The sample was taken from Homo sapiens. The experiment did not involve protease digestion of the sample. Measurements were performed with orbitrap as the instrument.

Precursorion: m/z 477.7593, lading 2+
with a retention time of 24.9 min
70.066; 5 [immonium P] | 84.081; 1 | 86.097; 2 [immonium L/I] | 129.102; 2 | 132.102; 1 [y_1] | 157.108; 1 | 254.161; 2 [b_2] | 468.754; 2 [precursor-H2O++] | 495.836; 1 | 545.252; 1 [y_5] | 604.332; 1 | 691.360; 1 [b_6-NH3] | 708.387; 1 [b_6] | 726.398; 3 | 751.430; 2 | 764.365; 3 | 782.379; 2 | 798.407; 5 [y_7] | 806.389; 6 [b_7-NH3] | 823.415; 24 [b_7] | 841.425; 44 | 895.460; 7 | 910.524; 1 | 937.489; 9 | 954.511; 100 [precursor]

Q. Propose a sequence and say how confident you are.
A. RPRSPNDL
Confidence: 99%

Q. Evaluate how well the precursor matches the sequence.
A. The expected m/z is 477.7594, making the error -0.2 ppm.

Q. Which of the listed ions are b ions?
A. b2, b6 and b7.

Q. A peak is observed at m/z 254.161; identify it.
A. The ion b_2 gives the peak at m/z 254.161; it corresponds to the first 2 residues (RP), charge 1+.

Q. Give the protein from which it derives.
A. Peroxidasin homolog (PXDN, Q92626), residues 650 to 657.